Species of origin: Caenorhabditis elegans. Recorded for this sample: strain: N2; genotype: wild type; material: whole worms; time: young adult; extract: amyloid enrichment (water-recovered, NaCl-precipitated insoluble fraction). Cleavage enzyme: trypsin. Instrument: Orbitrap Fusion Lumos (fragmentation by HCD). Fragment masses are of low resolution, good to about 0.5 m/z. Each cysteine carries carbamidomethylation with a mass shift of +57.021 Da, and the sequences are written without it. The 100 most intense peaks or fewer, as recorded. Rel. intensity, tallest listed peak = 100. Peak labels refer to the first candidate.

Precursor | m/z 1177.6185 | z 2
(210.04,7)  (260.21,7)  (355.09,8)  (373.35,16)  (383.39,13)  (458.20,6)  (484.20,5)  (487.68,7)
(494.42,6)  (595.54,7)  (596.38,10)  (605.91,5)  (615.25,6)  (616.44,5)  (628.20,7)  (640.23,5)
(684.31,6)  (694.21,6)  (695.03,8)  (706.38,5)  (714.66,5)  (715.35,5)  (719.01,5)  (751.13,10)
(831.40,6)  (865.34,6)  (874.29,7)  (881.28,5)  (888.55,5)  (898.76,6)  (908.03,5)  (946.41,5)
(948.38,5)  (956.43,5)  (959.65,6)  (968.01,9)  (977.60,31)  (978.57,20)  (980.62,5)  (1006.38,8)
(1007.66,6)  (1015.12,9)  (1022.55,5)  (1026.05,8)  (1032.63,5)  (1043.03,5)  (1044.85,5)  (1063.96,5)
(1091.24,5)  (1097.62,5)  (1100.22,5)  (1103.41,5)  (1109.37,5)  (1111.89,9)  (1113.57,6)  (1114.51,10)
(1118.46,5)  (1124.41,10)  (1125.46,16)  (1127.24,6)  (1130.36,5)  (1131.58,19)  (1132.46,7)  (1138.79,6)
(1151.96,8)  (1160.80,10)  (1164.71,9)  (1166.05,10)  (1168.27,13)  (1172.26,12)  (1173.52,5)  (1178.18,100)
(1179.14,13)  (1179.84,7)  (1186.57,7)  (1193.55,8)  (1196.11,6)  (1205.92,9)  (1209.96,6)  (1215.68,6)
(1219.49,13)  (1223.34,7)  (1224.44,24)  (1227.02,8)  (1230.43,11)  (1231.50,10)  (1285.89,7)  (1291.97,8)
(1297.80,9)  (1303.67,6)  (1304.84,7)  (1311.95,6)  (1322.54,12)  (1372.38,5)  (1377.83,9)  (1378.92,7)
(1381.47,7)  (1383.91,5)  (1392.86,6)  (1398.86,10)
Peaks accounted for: 694.21 -> y6 | 751.13 -> y7 +G | 977.60 -> y9 +PE | 1124.41 -> y10 +F | 1223.34 -> y11 +V | 1322.54 -> y12 +V | 1111.89 -> y20++ | 615.25 -> b5 | 1131.58 -> b10 | 1230.43 -> b11 +V | 355.09 -> b3-H2O | 684.31 -> b6-H2O | 458.20 -> a4 | 1168.27 -> p-H2O++ | 978.57 -> y9 iso1 | 1132.46 -> b10 iso1 | 1231.50 -> b11 iso1
ID: MKLIESNDTVVFPEGVTFTVK (99%)
Theoretical neutral mass: 2353.2239 Da | Precursor error: -0.6 ppm | Backbone bonds with an ion: 8 of 20 | Precursor neutral mass: 2353.222 Da | Residues whose order the peaks leave open: K2-E5, S6-T9, P13-E14, V16-K21